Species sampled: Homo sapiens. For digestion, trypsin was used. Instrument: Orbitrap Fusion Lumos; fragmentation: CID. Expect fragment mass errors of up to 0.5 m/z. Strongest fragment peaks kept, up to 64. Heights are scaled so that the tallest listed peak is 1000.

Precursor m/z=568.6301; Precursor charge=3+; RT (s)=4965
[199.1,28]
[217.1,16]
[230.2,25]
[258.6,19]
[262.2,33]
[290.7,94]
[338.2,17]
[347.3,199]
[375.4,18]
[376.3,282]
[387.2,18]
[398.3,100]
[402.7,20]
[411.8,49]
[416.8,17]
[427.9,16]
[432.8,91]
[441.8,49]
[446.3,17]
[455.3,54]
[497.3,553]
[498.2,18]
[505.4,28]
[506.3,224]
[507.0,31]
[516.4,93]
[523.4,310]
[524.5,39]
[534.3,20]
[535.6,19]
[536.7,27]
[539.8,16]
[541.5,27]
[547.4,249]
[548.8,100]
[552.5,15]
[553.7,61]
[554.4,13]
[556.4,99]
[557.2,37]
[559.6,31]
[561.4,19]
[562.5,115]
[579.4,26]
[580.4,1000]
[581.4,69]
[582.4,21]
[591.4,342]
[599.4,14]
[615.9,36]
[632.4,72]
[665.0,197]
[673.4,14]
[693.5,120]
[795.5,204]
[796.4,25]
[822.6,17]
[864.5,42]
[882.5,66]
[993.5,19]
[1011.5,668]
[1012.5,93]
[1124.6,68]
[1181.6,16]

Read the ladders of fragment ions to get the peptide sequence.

Precursor at m/z 568.6301 and 3+, hence neutral mass 1702.868 Da.

Here is the y series, read from the C-terminus and starting from water plus a proton (19.018):
y1 376.3: +357.3 = K(+229.16)
y2 523.4: +147.1 = a gap consistent with F, or M(+15.99)
y3 580.4: +57.0 = G
y4 693.5: +113.1 = L/I
y5 822.6: +129.1 = E
From the last y ion up to MH+: 881.3 = an open gap

b series, N-terminal residue first, counted from a proton (1.007):
b 561.4: +560.4 = an open gap
b 632.4: +71.0 = A
b 795.5: +163.1 = Y
b 882.5: +87.0 = S
b 1011.5: +129.0 = E
b 1124.6: +113.1 = L/I
b 1181.6: +57.0 = G
Delta (MH+ - H2O - last b): 504.3 = a gap, perhaps F + K(+229.16), or K(+229.16) + M(+15.99)

Sequence with mass gaps: {560.4}AYSELG{147.1}K(+229.16). Read L as L or I.

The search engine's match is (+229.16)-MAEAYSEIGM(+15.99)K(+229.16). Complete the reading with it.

560.4: (+229.16)-MAE, 560.283 by calculation
147.1: M(+15.99), 147.035 by calculation
Total: 1702.868 Da calculated, 1702.868 Da from the precursor.

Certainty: 99%
Fragment annotation: 580.4 [y3]; 1011.5 [b7]; 497.3 [b7-H2O(2+)]; 591.4 [b9(2+)]; 523.4 [y2]; 376.3 [y1]; 506.3 [b7(2+) or y2-NH3]; 795.5 [b5]; 347.3 [y4(2+)]; 665.0 [b10(2+)]; 693.5 [y4]; 398.3 [b5(2+)]; 290.7 [y3(2+)]; 1012.5 [b7 M+1]; 432.8 [b6-H2O(2+)]; 632.4 [b4]; 581.4 [y3 M+1]; 1124.6 [b8]; 882.5 [b6]; 455.3 [y6(2+)]; 411.8 [y5(2+)]; 441.8 [b6(2+)]; 864.5 [b6-H2O]; 524.5 [y2 M+1]; 262.2 [y2(2+)]; 505.4 [y2-H2O]; 796.4 [b5 M+1]; 561.4 [b3]; 822.6 [y5]; 1181.6 [b9]